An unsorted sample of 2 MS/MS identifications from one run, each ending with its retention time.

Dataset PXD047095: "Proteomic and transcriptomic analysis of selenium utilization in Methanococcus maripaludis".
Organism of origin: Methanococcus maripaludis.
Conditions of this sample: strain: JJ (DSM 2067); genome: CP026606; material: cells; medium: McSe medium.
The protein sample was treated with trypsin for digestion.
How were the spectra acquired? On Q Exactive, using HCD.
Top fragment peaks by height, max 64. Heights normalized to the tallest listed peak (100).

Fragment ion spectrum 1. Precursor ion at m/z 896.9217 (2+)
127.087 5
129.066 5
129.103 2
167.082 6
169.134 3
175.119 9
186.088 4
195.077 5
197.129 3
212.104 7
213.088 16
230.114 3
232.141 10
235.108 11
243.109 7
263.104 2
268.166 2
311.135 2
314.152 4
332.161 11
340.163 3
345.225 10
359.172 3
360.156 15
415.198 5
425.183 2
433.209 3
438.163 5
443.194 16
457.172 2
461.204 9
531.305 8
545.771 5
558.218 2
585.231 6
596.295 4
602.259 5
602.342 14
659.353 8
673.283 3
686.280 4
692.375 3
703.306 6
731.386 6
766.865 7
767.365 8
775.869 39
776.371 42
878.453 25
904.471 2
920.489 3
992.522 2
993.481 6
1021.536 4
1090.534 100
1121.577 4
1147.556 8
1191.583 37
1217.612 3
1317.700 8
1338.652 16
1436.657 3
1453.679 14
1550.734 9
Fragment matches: 175.119 -> y1+, 232.141 -> y2+, 345.225 -> y3+, 531.305 -> y4+, 602.342 -> y5+, 731.386 -> y6+, 878.453 -> y7+, 993.481 -> y8+, 1090.534 -> y9+, 545.771 -> y9++, 1191.583 -> y10+, 596.295 -> y10++, 1338.652 -> y11+, 1453.679 -> y12+, 1550.734 -> y13+, 775.869 -> y13++, 129.066 -> b2+, 243.109 -> b3+, 340.163 -> b4+, 602.259 -> b6+, 703.306 -> b7+, 1436.657 -> y12-NH3+, 766.865 -> y13-H2O++, 438.163 -> b5-NH3+, 585.231 -> b6-NH3+, 686.280 -> b7-NH3+, 186.088 -> internal AN, 212.104 -> internal NP, 213.088 -> internal PN[Deamidated], 235.108 -> internal N[Deamidated]F-CO, 263.104 -> internal N[Deamidated]F, 360.156 -> internal PN[Deamidated]F, 461.204 -> internal PN[Deamidated]FT, 673.283 -> internal PN[Deamidated]FTPD, 767.365 -> y13-H2O++ 13C, 776.371 -> y13++ 13C
Best candidate: GANPN[Deamidated]FTPDFEAWLGR
Match probability: 99%
Retention time: 99.7 min

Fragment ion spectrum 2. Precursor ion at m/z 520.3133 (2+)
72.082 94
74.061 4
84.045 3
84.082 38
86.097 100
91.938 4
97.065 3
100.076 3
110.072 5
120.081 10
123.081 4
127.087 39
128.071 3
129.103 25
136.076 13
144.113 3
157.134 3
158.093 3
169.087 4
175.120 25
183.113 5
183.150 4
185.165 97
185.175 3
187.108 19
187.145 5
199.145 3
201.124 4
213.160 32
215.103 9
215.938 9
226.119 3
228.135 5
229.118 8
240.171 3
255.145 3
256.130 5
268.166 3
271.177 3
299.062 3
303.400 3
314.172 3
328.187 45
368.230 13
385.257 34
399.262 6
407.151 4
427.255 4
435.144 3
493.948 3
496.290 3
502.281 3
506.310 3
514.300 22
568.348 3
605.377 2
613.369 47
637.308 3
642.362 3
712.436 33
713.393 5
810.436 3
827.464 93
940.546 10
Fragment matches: 175.120 -> y1+, 385.257 -> y3+, 514.300 -> y4+, 613.369 -> y5+, 712.436 -> y6+, 827.464 -> y7+, 940.546 -> y8+, 213.160 -> b2+, 328.187 -> b3+, 427.255 -> b4+, 158.093 -> y1-NH3+, 271.177 -> y2-NH3+, 368.230 -> y3-NH3+, 496.290 -> y4-H2O+, 810.436 -> y7-NH3+, 185.165 -> a2+, 399.262 -> a4+, 187.108 -> internal DV-CO, 199.145 -> internal VV, 201.124 -> internal LD-CO, 215.103 -> internal DV, 229.118 -> internal LD, 314.172 -> internal DVV, 72.082 -> imm(V), 84.045 -> imm(E-H2O), 86.097 -> imm(L/I)
Best candidate: VLDVVEPLR
Match probability: 99%
Retention time: 59.1 min